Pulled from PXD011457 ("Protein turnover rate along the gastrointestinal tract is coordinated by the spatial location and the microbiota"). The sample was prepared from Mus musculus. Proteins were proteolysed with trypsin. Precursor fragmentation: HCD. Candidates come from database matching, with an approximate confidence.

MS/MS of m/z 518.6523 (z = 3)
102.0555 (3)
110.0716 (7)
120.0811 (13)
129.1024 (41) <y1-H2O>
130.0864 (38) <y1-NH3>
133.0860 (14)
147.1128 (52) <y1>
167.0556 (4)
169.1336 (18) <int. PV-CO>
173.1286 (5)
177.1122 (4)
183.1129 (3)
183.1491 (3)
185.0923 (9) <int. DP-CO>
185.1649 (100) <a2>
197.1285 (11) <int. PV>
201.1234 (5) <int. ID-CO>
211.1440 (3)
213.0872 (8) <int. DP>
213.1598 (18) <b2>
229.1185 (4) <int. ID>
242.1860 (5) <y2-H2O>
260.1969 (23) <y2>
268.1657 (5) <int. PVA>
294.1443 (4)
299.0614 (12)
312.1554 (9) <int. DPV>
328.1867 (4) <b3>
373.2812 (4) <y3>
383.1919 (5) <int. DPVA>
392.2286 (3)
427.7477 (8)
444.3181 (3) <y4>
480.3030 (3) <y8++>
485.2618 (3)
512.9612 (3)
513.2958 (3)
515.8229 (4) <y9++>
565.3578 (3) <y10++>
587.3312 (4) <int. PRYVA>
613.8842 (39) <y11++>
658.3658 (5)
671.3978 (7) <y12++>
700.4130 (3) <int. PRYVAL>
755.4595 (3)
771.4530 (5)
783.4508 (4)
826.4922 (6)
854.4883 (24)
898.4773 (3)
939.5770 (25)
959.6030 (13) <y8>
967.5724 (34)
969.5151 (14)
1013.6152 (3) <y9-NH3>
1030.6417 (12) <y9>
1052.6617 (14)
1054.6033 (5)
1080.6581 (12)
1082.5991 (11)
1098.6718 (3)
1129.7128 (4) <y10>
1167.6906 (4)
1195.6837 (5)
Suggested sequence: VIDPVAPRYVALLK (0.99)
Chemical formula: C74H124N18O18; Explained intensity: 63%; Cleavages seen: 9 of 13; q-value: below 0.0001; From protein: Bifunctional glutamate/proline--tRNA ligase (Eprs1, Q8CGC7)